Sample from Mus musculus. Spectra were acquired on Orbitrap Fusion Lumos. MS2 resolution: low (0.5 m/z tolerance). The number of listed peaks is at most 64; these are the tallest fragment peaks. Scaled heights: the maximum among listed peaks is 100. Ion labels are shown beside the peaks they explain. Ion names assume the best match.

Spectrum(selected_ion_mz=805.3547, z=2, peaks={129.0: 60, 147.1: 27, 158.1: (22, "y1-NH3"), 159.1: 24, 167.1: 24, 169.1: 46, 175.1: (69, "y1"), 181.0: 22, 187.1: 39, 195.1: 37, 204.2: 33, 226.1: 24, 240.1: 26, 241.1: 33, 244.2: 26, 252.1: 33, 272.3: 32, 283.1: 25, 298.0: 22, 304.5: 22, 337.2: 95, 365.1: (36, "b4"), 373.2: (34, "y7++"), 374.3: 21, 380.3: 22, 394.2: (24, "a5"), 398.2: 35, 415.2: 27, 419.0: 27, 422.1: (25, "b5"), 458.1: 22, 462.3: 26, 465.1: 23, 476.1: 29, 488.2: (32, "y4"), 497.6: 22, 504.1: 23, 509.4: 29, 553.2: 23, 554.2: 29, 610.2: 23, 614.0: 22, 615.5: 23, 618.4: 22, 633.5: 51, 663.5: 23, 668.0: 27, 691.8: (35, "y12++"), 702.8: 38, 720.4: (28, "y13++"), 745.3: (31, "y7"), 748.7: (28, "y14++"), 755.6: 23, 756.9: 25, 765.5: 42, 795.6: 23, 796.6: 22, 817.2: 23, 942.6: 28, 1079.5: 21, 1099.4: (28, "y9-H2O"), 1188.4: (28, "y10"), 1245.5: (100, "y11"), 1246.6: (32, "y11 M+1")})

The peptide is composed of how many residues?
15 amino acid residues.

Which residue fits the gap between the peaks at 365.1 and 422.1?
Here the gap is 57.0, a match for glycine (G) with its residue mass of 57.0.

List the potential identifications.
* IGGHGAEY(+79.97)GAEALER	firm

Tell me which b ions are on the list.
b4 and b5.